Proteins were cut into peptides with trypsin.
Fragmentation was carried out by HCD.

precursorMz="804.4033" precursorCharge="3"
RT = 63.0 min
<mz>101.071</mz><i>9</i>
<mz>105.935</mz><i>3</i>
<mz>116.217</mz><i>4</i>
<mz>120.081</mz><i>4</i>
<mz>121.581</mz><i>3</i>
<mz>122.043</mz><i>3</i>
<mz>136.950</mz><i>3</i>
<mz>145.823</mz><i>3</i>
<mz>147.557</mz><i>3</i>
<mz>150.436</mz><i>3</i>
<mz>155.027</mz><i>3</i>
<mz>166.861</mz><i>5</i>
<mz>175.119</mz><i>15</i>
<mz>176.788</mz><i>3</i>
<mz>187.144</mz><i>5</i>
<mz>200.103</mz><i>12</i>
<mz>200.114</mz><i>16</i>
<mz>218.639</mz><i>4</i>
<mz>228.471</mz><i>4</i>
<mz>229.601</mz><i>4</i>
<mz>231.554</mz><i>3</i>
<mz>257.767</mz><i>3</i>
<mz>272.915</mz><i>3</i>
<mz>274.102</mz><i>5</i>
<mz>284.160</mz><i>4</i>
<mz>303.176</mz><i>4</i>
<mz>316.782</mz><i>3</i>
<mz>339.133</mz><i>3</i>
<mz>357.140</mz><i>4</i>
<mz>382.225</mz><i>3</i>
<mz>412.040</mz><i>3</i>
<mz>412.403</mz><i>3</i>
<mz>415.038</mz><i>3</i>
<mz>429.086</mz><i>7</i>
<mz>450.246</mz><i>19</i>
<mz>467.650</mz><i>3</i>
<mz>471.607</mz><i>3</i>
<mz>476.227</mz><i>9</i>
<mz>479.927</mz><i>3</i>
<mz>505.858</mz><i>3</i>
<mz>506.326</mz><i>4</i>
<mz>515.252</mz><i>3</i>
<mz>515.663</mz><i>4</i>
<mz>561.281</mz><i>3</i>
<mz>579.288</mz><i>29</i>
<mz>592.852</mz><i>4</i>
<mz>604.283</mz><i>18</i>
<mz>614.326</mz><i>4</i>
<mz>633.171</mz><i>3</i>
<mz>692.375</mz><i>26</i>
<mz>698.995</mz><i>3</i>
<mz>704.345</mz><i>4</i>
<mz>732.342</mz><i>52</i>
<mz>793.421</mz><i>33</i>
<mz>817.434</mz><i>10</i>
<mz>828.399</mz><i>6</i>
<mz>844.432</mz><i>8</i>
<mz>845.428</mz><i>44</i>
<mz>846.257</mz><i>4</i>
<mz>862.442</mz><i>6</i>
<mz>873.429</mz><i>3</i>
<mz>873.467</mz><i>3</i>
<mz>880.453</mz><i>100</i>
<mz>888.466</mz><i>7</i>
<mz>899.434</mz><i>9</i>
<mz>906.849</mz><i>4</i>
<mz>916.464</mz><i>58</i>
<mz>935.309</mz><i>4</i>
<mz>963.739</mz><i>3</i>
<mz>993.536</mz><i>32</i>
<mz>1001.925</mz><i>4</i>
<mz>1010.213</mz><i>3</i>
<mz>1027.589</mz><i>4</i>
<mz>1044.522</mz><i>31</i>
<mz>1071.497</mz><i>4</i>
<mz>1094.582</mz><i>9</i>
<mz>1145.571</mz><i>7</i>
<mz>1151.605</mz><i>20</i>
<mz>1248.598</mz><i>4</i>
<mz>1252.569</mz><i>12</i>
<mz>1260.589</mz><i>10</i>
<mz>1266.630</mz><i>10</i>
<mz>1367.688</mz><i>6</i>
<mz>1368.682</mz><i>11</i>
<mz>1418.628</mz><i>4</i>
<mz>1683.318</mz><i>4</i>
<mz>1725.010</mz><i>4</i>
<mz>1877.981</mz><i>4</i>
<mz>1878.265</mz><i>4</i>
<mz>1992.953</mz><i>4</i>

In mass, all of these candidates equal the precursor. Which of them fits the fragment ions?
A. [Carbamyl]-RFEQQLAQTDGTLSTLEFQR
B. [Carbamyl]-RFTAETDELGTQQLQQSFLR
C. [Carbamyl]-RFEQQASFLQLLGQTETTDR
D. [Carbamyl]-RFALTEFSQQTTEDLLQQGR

The answer is A.

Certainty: confident
Fragment matches: Imm-Q (101.071), Imm-F (120.081), y1 (175.119), internal-AQ (200.103), b1 (200.114), internal-TDG (274.102), y2 (303.176), y3 (450.246), b3 (476.227), y4-H2O (561.281), y4 (579.288), b4 (604.283), y5 (692.375), a5 (704.345), b5 (732.342), y6 (793.421), a6 (817.434), b6-NH3 (828.399), b6 (845.428), y7-H2O (862.442), y7 (880.453), a7 (888.466), b7-NH3 (899.434), b7 (916.464), y8 (993.536), b8 (1044.522), y9 (1094.582), b9 (1145.571), y10 (1151.605), b10 (1260.589), y11 (1266.630), y12 (1367.688)